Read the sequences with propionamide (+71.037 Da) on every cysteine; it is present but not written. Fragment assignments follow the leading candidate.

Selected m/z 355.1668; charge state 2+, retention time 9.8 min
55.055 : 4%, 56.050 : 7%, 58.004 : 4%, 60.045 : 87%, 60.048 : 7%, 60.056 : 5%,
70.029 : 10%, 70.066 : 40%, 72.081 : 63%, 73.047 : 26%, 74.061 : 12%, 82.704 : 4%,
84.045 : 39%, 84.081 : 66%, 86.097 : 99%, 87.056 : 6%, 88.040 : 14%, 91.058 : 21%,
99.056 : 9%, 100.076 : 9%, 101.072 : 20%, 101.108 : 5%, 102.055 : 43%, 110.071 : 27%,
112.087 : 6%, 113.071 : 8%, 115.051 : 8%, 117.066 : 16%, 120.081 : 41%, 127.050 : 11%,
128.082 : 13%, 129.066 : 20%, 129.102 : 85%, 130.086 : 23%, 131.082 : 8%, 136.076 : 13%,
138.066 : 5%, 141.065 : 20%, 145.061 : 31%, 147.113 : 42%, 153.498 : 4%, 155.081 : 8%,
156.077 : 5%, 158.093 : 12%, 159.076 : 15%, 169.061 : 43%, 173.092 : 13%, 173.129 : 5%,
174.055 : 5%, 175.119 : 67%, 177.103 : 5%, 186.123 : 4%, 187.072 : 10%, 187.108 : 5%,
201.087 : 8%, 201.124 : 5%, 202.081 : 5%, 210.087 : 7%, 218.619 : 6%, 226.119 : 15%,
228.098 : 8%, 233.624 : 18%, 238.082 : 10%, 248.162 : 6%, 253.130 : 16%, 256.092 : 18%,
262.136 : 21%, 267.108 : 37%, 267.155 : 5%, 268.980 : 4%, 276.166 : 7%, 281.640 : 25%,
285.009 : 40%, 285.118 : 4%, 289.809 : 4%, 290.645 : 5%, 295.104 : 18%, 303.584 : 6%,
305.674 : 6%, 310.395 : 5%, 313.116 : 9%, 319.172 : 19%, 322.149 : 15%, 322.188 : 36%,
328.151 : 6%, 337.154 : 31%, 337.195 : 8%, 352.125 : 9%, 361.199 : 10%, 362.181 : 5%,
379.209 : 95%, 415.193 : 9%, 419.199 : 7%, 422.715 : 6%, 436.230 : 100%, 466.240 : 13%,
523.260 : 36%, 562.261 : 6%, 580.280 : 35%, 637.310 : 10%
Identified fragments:
imm. S 60.045
imm. E-H2O 84.045
a1 102.055
imm. R-NH3 112.087
imm. F 120.081
y1-NH3 158.093
a2 159.076
b2-H2O 169.061
y1 175.119
b2 187.072
int GSG 202.081
y4++ 218.619
y5-H2O++ 253.130
b3-H2O 256.092
y5++ 262.136
y6-H2O++ 281.640
y6++ 290.645
b4-H2O 313.116
y2 322.188
y3-H2O 361.199
y3-NH3 362.181
y3 379.209
y4-NH3 419.199
y4 436.230
y5 523.260
y6 580.280
Best hit: EGSGGFR, secure
Chemical formula: C29H44N10O11
Calculated monoisotopic mass: 708.3191 Da
Precursor error: -0.1 ppm
Explained intensity: 41%
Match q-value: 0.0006
Neutral mass: 708.319 Da
Order taken from the database: none

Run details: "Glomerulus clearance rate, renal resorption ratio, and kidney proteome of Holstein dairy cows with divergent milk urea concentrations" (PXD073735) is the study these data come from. Sample origin: Bos taurus. Sample details: strain: German Holstein; material: kidney cortex and medulla; medium: total mixed ration, 15% crude protein. Cleavage enzyme: trypsin. Recorded on Q Exactive HF.